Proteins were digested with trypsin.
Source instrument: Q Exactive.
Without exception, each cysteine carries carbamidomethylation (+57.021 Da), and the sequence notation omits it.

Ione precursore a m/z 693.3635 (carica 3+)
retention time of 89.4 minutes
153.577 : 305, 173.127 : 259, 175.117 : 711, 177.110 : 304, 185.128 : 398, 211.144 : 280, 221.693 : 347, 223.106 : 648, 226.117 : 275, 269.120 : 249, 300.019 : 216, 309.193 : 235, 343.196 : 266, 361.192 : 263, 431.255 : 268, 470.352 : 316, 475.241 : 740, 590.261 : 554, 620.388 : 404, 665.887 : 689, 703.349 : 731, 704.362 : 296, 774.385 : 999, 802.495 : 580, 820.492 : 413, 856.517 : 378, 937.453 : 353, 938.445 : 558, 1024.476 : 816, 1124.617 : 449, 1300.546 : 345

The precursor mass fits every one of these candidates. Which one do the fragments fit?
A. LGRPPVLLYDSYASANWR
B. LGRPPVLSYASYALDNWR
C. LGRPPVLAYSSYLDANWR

It's B: LGRPPVLSYASYALDNWR. Matched b and y ions: 4 for A, 10 for B and 7 for C.

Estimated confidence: 0.99
Marked peaks: {"175.12": "y1", "361.19": "y2", "475.24": "y3", "590.26": "y4", "703.35": "y5", "774.39": "y6", "937.45": "y7", "1024.48": "y8", "620.39": "b6", "820.49": "b8", "802.50": "b8-H2O", "1124.62": "b11-NH3", "185.13": "AL internal"}